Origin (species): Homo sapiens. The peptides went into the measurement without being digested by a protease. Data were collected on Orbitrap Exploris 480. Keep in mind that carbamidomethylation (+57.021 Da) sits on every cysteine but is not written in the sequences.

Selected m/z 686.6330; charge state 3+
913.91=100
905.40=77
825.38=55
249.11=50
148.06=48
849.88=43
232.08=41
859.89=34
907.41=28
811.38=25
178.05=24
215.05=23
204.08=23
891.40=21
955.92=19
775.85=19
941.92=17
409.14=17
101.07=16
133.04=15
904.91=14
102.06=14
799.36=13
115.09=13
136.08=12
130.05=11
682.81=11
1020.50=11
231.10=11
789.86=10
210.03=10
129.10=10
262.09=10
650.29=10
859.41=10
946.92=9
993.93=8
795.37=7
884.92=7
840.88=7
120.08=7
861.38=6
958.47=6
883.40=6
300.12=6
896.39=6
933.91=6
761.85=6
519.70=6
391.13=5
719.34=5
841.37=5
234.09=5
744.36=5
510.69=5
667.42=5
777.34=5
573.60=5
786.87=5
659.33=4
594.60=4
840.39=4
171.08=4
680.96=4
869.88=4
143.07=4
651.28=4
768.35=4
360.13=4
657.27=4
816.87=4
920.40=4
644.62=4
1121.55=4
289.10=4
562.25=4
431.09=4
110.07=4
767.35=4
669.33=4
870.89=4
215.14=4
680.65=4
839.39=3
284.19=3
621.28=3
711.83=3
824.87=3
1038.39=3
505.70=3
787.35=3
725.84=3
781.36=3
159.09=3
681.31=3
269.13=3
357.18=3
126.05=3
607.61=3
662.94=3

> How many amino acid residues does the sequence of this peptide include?
Residues: 16.

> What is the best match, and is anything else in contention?
ACQTCRCTLGRWVCTE, 0.99

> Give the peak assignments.
m/z 101.07: imm Q
m/z 102.06: imm E
m/z 130.05: y1-H2O
m/z 133.04: imm C(cam)
m/z 148.06: y1
m/z 159.09: imm W
m/z 204.08: a2
m/z 215.14: internal-TL
m/z 231.10: y2-H2O
m/z 232.08: b2
m/z 234.09: internal-TC-CO
m/z 249.11: y2
m/z 262.09: internal-TC
m/z 289.10: internal-CQ
m/z 360.13: b3
m/z 391.13: y3-H2O
m/z 409.14: y3
m/z 510.69: b8-H2O++
m/z 519.70: b8++
m/z 682.81: b11++
m/z 719.34: y11++
m/z 775.85: b12++
m/z 799.36: y12++
m/z 816.87: b13-NH3++
m/z 825.38: b13++
m/z 840.88: y13-H2O++
m/z 841.37: y13-NH3++
m/z 849.88: y13++
m/z 896.39: b14-H2O++
m/z 904.91: y14-H2O++
m/z 905.40: b14++
m/z 907.41: y7
m/z 913.91: y14++
m/z 946.92: b15-H2O++
m/z 955.92: b15++
m/z 993.93: y15++
m/z 1020.50: y8
m/z 1038.39: b8
m/z 1121.55: y9

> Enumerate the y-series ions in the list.
y1, y2, y3, y7, y8, y9, y11, y12, y13, y14 and y15.